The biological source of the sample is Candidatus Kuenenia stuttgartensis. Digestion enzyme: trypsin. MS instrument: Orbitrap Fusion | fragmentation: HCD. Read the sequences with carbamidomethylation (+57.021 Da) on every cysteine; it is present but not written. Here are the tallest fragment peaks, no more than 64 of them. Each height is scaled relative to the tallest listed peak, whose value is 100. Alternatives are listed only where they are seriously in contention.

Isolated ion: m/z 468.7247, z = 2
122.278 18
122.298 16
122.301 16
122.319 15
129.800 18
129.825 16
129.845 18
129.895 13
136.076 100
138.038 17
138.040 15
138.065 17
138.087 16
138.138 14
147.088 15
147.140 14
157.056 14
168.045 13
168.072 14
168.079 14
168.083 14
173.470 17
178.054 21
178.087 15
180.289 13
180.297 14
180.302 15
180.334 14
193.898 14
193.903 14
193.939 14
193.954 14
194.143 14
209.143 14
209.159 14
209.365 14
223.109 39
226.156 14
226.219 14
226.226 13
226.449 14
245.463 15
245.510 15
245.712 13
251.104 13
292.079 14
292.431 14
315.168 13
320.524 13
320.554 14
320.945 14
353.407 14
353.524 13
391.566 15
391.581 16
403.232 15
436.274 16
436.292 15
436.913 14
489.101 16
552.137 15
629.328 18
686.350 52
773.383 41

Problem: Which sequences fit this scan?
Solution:
* YSGPEGAQK (prob. 0.95)

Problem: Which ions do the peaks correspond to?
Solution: immonium Y = 136.076 | y7 = 686.350 | y8 = 773.383 | a2 = 223.109 | y6 = 629.328 | y4 = 403.232 | y6++ = 315.168 | b2 = 251.104

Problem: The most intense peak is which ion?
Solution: m/z 136.076, ion immonium Y, the immonium ion of tyrosine.

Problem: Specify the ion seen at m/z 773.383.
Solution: m/z 773.383 is due to y8, that is, the last 8 residues (SGPEGAQK), charge 1+.

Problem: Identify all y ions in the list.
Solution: y4, y6, y7 and y8.

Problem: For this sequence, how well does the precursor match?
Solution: Referenced to the computed m/z of 468.7247, the error is 0.0 ppm.